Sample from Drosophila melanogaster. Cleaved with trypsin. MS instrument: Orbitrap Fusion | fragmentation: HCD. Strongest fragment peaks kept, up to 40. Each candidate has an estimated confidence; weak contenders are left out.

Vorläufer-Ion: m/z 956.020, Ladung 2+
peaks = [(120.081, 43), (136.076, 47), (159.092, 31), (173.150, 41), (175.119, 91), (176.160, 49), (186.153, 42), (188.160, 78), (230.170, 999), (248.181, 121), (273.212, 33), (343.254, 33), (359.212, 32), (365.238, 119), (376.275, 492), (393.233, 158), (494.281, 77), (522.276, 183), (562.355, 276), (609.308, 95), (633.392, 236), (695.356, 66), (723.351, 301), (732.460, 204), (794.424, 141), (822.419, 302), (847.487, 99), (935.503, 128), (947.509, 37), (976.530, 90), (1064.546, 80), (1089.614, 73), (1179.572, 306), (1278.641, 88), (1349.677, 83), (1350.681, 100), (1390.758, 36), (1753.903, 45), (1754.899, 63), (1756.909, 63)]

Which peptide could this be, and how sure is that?
* (+229.16)-YESNVIEDVAWK(+229.16) (0.99)

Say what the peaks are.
[(376.275, "y(1) +K(+229.16)"), (562.355, "y(2) +W"), (633.392, "y(3) +A"), (732.460, "y(4) +V"), (847.487, "y(5) +D"), (976.530, "y(6) +E"), (1089.614, "y(7) +I"), (393.233, "b(1) +(+229.16)-Y"), (522.276, "b(2) +E"), (609.308, "b(3) +S"), (723.351, "b(4) +N"), (822.419, "b(5) +V"), (935.503, "b(6) +I"), (1064.546, "b(7) +E"), (1179.572, "b(8) +D"), (1278.641, "b(9) +V"), (1349.677, "b(10) +A"), (365.238, "a(1)"), (494.281, "a(2)"), (695.356, "a(4)"), (794.424, "a(5)"), (947.509, "precursor-NH3(2+)"), (136.076, "Imm-Y"), (159.092, "Imm-W"), (230.170, "whole tag"), (1350.681, "b(10) iso1")]

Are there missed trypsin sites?
The peptide contains none.